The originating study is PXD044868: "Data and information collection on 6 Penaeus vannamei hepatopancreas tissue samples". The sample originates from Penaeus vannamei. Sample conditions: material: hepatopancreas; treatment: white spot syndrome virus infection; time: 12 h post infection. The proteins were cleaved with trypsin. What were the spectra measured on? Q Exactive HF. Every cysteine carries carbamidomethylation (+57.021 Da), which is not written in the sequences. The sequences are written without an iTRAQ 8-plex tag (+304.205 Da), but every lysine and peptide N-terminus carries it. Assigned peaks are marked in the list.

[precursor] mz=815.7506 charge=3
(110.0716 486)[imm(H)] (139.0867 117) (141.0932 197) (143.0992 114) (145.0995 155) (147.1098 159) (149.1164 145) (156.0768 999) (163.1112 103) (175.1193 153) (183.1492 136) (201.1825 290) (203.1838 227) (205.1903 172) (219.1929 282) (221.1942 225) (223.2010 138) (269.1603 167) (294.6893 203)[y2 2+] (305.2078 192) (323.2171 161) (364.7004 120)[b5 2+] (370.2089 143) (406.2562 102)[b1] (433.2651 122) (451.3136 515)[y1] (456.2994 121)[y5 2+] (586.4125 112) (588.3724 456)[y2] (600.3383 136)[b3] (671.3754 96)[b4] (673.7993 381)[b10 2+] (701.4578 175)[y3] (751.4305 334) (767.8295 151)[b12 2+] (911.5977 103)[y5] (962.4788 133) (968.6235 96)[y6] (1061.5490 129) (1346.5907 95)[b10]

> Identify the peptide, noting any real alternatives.
TGHAGIDCDDMGPIIHK [99%]